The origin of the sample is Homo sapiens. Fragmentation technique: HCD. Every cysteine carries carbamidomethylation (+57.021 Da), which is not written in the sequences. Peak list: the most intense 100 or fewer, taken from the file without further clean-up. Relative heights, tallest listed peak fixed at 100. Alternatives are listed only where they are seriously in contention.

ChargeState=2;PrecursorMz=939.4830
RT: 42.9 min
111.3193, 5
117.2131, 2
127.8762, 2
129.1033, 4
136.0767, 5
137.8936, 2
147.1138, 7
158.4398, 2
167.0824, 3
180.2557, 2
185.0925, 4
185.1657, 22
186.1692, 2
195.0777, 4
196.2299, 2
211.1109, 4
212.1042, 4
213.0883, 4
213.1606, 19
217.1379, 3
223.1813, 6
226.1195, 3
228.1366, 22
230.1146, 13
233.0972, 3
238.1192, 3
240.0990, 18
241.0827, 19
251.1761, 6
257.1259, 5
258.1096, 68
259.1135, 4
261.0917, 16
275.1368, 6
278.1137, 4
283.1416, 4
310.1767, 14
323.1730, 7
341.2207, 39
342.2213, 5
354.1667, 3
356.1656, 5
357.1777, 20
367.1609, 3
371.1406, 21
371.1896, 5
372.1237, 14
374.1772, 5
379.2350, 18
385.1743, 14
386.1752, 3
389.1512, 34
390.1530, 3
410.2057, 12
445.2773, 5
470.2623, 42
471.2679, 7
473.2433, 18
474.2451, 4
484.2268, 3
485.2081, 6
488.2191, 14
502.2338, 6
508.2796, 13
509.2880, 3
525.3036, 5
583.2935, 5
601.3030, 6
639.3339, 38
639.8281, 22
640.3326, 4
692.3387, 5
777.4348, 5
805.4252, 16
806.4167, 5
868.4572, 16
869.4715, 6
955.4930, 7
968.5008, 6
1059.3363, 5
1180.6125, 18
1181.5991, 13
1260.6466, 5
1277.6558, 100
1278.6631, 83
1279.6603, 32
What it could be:
- IVQEMPPQSPANIYYK (0.99)
Precursor mass error: +6.5 ppm; Matched intensity: 73%; Measured neutral mass: 1876.951 Da
Assigned peaks: 129.1033 -> y1-H2O | 136.0767 -> Y immonium | 147.1138 -> y1 | 167.0824 -> internal SP-H2O | 185.0925 -> internal SP | 185.1657 -> a2 | 186.1692 -> a2 M+1 | 213.1606 -> b2 | 226.1195 -> internal PQ | 228.1366 -> internal VQ | 230.1146 -> internal QE-CO | 233.0972 -> internal EM-CO | 240.0990 -> internal QE-H2O | 258.1096 -> internal QE | 259.1135 -> internal QE M+1 | 261.0917 -> internal EM | 283.1416 -> internal PAN | 310.1767 -> y2 | 323.1730 -> internal PPQ | 341.2207 -> b3 | 342.2213 -> b3 M+1 | 357.1777 -> internal VQE | 371.1406 -> internal QEM-H2O | 389.1512 -> internal QEM | 390.1530 -> internal QEM M+1 | 410.2057 -> internal PPQS | 470.2623 -> b4 | 471.2679 -> b4 M+1 | 473.2433 -> y3 | 474.2451 -> y3 M+1 | 488.2191 -> internal VQEM | 583.2935 -> b5-H2O | 601.3030 -> b5 | 639.3339 -> y11 2+ | 868.4572 -> y7 | 955.4930 -> y8 | 1180.6125 -> y10 | 1260.6466 -> y11-NH3 | 1277.6558 -> y11 | 1278.6631 -> y11 M+1 | 1279.6603 -> y11 M+2